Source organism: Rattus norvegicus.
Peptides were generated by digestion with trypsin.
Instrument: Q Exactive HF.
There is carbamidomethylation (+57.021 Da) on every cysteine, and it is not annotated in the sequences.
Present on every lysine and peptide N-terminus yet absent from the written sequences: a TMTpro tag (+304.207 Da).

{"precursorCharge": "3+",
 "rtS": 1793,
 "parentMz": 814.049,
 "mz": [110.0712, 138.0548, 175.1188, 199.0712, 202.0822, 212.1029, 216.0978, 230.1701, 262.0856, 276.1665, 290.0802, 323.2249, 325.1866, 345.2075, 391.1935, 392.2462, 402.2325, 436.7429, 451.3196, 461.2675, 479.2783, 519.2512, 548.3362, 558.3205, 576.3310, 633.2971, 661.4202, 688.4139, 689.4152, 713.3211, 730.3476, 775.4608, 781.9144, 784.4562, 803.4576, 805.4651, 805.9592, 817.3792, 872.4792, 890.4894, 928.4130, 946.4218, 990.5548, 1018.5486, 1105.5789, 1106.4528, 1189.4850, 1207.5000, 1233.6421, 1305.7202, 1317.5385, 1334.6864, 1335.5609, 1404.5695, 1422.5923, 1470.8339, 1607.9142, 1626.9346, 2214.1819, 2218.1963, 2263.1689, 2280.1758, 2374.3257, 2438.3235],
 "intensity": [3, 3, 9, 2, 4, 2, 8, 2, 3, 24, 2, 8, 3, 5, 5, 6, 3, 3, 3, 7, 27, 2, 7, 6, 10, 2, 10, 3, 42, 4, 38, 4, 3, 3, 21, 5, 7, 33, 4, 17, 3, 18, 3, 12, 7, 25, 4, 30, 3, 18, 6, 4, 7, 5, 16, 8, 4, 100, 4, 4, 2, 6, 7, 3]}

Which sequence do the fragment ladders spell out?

A precursor at m/z 814.049 with charge 3+ means a neutral mass of 2439.125 Da.

From the C-terminus, the y series, with water plus one proton (19.018) as its origin:
y1 175.1188: +156.1010 = R
y2 276.1665: +101.0477 = T
y3 391.1935: +115.0270 = D
y4 519.2512: +128.0577 = Q
y5 633.2971: +114.0459 = N
y6 730.3476: +97.0505 = P
y7 817.3792: +87.0316 = S
y8 946.4218: +129.0426 = E
y9 1106.4528: +160.0310 = C(+57.02)
y10 1207.5000: +101.0472 = T
y11 1335.5609: +128.0609 = Q
y12 1422.5923: +87.0314 = S
Last y ion to whole peptide (MH+): 1017.54 = a gap, not read here

b fragments, read from the N-terminus, starting with one proton (1.007):
b1 392.2462: +391.2389 = S with the terminal +304.21
b2 479.2783: +87.0321 = S
b3 576.3310: +97.0527 = P
b4 689.4152: +113.0842 = L/I
b5 803.4576: +114.0424 = N
b6 890.4894: +87.0318 = S
b7 1018.5486: +128.0592 = Q
b8 1105.5789: +87.0303 = S
b9 1233.6421: +128.0632 = Q
b10 1334.6864: +101.0443 = T

Peptide matched to the spectrum: SSPINSQSQTCESPNQDTR, computed mass 2439.126 Da. Caveat: nothing in these steps tells L from I.

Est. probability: 99%
Assigned peaks:
  175.1188 y(1)
  202.0822 int. NS
  212.1029 int. PN
  216.0978 int. SQ
  262.0856 int. TC
  276.1665 y(2)
  290.0802 int. CE
  325.1866 int. PIN
  391.1935 y(3)
  392.2462 b(1)
  461.2675 b(2)-H2O
  479.2783 b(2)
  519.2512 y(4)
  548.3362 a(3)
  558.3205 b(3)-H2O
  576.3310 b(3)
  633.2971 y(5)
  661.4202 a(4)
  689.4152 b(4)
  713.3211 y(6)-NH3
  730.3476 y(6)
  775.4608 a(5)
  803.4576 b(5)
  817.3792 y(7)
  872.4792 b(6)-H2O
  890.4894 b(6)
  928.4130 y(8)-H2O
  946.4218 y(8)
  990.5548 a(7)
  1018.5486 b(7)
  1105.5789 b(8)
  1106.4528 y(9)
  1189.4850 y(10)-H2O
  1207.5000 y(10)
  1233.6421 b(9)
  1317.5385 y(11)-H2O
  1334.6864 b(10)
  1335.5609 y(11)
  1404.5695 y(12)-H2O
  1422.5923 y(12)